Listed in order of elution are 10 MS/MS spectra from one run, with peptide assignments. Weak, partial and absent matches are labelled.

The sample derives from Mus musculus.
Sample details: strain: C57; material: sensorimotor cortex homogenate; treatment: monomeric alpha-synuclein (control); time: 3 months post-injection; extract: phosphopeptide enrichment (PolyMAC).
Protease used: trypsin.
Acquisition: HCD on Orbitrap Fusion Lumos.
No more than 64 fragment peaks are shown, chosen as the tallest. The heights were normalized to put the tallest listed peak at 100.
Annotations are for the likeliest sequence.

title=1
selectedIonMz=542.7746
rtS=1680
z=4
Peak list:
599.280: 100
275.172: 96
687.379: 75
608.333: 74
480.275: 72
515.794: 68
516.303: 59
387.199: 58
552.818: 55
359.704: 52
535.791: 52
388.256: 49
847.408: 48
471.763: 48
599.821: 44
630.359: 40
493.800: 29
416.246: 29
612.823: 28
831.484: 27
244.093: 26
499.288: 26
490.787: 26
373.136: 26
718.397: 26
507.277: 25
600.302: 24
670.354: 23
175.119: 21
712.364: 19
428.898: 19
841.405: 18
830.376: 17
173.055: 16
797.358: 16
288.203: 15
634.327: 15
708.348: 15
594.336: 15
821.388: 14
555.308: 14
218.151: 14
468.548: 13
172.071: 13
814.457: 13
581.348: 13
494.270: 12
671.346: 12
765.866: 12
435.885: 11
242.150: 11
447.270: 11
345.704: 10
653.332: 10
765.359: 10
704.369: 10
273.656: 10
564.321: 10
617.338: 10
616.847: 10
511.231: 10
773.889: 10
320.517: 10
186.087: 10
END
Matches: unassigned
Neutral mass: 2167.069 Da
Some peaks fit a peptide that may have been co-isolated: DGAELPDPDR/2 at m/z 542.75, with b2 (173.055) | y1 (175.119) | b3 (244.093) | b4 (373.136) | y3 (387.199) | y5 (599.280) | y6 (712.364) | y7 (841.405)

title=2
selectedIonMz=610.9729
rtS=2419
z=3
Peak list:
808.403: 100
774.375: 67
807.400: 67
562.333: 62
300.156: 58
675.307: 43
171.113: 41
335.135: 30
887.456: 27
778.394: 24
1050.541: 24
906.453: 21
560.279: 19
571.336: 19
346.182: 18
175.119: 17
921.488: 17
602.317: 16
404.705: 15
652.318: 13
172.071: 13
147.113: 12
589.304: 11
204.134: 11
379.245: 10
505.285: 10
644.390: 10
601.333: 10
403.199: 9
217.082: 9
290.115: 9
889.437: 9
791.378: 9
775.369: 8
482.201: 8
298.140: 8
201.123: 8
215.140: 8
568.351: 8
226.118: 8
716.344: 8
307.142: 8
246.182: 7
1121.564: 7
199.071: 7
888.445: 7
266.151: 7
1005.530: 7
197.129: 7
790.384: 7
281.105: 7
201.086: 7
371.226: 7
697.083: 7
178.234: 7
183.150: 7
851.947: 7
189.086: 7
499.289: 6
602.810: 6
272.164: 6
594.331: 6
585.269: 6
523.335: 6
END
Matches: not identified
Neutral mass: 1829.897 Da

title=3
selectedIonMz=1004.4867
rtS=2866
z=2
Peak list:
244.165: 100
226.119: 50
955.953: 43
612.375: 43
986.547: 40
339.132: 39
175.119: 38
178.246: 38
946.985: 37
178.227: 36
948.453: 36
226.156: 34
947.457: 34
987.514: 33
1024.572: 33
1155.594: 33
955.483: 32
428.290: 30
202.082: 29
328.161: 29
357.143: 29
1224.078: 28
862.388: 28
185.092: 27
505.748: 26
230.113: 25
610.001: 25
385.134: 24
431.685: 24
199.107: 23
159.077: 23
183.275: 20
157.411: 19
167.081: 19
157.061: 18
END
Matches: none found
Neutral mass: 2006.959 Da

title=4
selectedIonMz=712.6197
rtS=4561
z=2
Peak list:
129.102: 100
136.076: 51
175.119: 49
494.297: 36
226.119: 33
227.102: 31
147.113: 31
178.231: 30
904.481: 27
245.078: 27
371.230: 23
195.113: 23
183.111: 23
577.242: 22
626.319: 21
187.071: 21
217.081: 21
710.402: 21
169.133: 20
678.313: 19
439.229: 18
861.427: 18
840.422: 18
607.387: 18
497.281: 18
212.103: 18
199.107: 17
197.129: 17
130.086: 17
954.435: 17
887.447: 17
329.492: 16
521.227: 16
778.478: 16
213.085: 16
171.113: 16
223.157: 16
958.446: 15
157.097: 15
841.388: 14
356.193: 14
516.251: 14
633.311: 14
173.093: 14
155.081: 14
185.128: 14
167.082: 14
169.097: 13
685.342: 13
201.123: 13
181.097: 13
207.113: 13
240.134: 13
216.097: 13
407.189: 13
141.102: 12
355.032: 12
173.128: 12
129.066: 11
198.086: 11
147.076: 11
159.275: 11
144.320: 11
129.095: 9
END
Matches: no confident match
Neutral mass: 1423.225 Da

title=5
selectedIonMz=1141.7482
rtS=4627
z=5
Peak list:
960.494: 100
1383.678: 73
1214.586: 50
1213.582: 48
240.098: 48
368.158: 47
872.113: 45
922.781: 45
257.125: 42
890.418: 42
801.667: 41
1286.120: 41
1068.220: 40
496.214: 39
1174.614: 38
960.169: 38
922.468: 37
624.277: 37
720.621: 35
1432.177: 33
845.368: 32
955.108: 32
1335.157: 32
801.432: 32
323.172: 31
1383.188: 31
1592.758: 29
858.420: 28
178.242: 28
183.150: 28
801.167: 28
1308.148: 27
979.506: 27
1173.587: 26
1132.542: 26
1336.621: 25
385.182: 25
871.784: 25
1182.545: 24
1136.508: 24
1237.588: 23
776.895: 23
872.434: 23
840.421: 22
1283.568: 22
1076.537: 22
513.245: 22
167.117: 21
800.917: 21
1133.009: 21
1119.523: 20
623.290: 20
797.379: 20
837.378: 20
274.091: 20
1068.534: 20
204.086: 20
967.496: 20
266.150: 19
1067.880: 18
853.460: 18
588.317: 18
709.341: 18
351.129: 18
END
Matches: unidentified
Neutral mass: 5703.705 Da

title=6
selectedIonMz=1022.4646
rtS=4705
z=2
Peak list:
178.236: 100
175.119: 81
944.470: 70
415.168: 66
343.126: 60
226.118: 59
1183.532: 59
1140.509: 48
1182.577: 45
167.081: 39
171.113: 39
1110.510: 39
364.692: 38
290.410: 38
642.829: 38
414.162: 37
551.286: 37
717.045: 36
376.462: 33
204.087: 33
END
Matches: no confident match
Neutral mass: 2042.915 Da

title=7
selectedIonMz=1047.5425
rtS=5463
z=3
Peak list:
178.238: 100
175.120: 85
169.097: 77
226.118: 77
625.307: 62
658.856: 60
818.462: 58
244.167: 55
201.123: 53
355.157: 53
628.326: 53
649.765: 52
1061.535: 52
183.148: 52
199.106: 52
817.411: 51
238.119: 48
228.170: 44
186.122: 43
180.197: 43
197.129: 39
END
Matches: no peptide assigned
Neutral mass: 3139.606 Da

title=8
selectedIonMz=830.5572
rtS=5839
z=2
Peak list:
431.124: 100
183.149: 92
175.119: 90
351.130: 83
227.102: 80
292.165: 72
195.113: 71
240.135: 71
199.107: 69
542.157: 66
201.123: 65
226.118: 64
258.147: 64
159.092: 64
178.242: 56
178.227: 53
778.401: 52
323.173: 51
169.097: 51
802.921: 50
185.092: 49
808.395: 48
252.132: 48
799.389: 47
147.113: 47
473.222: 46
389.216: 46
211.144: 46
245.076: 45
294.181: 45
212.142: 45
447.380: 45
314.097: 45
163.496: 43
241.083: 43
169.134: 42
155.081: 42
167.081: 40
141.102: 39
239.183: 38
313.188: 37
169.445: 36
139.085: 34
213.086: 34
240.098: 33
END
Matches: no peptide assigned
Neutral mass: 1659.100 Da

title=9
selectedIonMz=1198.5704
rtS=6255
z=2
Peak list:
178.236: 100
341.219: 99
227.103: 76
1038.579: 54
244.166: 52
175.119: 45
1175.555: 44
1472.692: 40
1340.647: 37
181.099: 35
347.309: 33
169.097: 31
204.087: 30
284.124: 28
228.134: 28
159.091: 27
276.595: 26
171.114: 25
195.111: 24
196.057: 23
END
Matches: unassigned
Neutral mass: 2395.126 Da

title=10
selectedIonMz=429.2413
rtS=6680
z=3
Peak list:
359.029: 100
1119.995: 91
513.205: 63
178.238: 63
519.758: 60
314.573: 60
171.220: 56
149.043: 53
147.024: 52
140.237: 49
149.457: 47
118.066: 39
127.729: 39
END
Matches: none found
Neutral mass: 1284.702 Da